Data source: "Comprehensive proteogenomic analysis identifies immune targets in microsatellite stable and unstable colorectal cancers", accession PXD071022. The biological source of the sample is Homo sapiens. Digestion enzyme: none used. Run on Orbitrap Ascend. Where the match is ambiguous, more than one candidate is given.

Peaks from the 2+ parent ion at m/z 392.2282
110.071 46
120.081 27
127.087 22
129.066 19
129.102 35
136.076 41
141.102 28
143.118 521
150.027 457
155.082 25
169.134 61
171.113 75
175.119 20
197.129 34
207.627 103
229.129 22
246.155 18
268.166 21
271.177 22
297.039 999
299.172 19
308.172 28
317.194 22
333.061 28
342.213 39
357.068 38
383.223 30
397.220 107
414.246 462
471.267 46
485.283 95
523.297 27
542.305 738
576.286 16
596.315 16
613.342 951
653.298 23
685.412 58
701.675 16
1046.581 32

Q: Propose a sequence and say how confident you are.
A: GLAGAPARA, very strong

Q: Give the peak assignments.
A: 129.07 (internal AG) | 143.12 (a_2) | 171.11 (b_2) | 207.63 (y_4²⁺) | 229.13 (y_2-NH3) | 246.16 (y_2) | 271.18 (a_4) | 299.17 (b_4) | 317.19 (y_3) | 383.22 (prec-H2O²⁺) | 397.22 (y_4-NH3) | 414.25 (y_4) | 485.28 (y_5) | 542.31 (y_6) | 596.32 (y_7-NH3) | 613.34 (y_7)

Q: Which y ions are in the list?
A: y2, y3, y4, y5, y6 and y7.

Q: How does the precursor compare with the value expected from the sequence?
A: Error in ppm: +2.5 (calculated m/z 392.2272).

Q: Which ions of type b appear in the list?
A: b2 and b4.

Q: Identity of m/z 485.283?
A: The ion at m/z 485.283 is y_5, corresponding to the last 5 residues (APARA), charge 1+.